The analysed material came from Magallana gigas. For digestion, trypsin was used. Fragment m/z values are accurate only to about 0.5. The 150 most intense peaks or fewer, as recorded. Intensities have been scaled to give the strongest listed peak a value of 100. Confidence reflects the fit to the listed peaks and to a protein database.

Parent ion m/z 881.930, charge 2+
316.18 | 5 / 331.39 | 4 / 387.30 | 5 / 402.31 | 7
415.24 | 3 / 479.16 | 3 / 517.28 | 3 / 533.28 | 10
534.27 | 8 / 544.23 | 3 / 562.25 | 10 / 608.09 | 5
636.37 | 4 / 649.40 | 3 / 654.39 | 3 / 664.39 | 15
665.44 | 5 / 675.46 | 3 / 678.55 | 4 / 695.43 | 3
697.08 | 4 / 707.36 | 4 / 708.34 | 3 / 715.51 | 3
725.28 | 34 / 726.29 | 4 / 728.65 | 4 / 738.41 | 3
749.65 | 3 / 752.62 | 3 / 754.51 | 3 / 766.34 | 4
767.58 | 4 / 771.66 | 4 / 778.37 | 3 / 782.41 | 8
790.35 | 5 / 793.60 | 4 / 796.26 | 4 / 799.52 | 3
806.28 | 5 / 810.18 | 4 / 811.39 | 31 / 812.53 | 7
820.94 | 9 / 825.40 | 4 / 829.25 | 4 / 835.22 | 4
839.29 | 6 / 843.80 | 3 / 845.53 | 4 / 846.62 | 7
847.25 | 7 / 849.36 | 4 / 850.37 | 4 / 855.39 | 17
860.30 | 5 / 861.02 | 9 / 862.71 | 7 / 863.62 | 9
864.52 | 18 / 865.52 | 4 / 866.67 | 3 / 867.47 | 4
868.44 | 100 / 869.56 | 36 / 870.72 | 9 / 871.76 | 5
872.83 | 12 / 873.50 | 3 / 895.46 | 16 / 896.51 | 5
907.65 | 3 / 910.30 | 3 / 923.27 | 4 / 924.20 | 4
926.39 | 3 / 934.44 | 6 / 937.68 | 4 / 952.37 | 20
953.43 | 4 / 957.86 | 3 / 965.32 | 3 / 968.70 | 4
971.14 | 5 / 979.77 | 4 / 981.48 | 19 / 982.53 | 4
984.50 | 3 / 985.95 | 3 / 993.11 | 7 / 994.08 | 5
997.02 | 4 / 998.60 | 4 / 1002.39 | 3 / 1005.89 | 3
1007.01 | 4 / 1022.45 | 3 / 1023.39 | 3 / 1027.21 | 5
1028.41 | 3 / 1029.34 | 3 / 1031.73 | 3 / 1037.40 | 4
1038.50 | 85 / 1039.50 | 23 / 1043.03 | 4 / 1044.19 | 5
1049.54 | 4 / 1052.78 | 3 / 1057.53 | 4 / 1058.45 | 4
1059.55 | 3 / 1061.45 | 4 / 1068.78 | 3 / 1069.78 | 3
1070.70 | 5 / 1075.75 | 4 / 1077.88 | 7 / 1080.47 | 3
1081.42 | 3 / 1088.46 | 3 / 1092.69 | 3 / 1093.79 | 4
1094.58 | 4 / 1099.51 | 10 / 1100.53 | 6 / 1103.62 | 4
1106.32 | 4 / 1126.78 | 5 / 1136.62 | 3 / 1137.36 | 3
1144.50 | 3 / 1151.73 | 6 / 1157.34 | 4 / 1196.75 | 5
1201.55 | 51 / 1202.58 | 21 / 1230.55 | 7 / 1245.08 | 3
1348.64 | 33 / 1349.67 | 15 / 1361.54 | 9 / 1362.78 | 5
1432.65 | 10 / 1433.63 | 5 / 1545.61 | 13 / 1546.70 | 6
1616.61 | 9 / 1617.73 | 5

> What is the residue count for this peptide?
Peptide length = 16 residues.

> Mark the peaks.
402.31 = y4, 533.28 = y5 +M, 664.39 = y6 +M, 811.39 = y7 +F, 868.44 = y8 +G, 981.48 = y9 +L, 1038.50 = y10 +G, 1201.55 = y11 +Y, 1348.64 = y12 +F, 316.18 = b3 +AED, 415.24 = b4 +V, 562.25 = b5 +F, 725.28 = b6 +Y, 895.46 = b8 +GL, 952.37 = b9 +G, 1099.51 = b10 +F, 1230.55 = b11 +M, 1361.54 = b12 +M, 1432.65 = b13 +A, 1545.61 = b14 +L, 1616.61 = b15 +A, 544.23 = b5-H2O, 707.36 = b6-H2O, 934.44 = b9-H2O, 1081.42 = b10-H2O, 872.83 = precursor-H2O++, 665.44 = y6 isotope, 726.29 = b6 isotope, 812.53 = y7 isotope, 869.56 = y8 isotope, 896.51 = b8 isotope, 953.43 = b9 isotope, 982.53 = y9 isotope, 1039.50 = y10 isotope, 1100.53 = b10 isotope, 1202.58 = y11 isotope, 1349.67 = y12 isotope, 1433.63 = b13 isotope, 1546.70 = b14 isotope, 1617.73 = b15 isotope

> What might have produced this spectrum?
- AEDVFYGLGFMMALAK | 0.99

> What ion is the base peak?
The peak at m/z 868.44 belongs to y8, i.e. the last 8 residues (GFMMALAK), charge 1+.

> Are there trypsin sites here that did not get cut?
None.

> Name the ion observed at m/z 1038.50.
That peak, m/z 1038.50, is y10: the last 10 residues (GLGFMMALAK), charge 1+.

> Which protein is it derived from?
Uncharacterized protein (A0A8W8M9W7), residues 77 to 92 (shared; other genes: 1).